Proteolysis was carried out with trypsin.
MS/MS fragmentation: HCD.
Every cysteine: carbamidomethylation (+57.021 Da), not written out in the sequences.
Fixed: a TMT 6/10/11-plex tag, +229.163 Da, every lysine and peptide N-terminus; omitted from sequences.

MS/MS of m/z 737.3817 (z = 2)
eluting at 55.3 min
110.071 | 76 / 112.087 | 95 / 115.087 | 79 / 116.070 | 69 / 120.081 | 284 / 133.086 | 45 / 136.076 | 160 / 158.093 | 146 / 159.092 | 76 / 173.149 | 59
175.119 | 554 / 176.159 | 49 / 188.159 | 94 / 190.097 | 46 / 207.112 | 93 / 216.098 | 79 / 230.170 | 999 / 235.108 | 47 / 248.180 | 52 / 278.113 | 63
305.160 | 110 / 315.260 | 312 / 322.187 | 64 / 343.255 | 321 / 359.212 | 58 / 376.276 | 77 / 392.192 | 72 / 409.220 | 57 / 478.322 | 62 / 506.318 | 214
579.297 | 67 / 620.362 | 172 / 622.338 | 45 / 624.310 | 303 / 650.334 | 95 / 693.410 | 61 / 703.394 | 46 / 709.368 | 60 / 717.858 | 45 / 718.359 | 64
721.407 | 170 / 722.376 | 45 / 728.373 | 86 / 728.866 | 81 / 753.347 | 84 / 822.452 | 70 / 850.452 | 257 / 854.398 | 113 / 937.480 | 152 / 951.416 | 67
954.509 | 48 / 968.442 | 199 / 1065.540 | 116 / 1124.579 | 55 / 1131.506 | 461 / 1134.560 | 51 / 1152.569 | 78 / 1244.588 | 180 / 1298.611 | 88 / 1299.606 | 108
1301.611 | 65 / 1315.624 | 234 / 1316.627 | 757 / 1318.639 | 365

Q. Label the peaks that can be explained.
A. 175.12 y1; 322.19 y2; 409.22 y3; 624.31 y5; 753.35 y6; 854.40 y7; 968.44 y8; 1131.51 y9; 343.26 b1; 506.32 b2; 620.36 b3; 721.41 b4; 850.45 b5; 937.48 b6; 1065.54 b7; 1152.57 b8; 158.09 y1-NH3; 305.16 y2-NH3; 392.19 y3-NH3; 951.42 y8-NH3; 703.39 b4-H2O; 1134.56 b8-H2O; 315.26 a1; 478.32 a2; 693.41 a4; 822.45 a5; 1124.58 a8; 728.37 precursor-H2O(2+); 728.87 precursor-NH3(2+); 207.11 internal SF-CO; 216.10 internal NT; 235.11 internal SF; 278.11 internal YN; 112.09 imm. R-NH3; 120.08 imm. F; 136.08 imm. Y; 230.17 intact tag

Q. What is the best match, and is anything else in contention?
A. {"LYNTESQSFR": 0.99}

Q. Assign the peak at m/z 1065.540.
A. At m/z 1065.540 the ion is b7, which denotes the first 7 residues (LYNTESQ), charge 1+.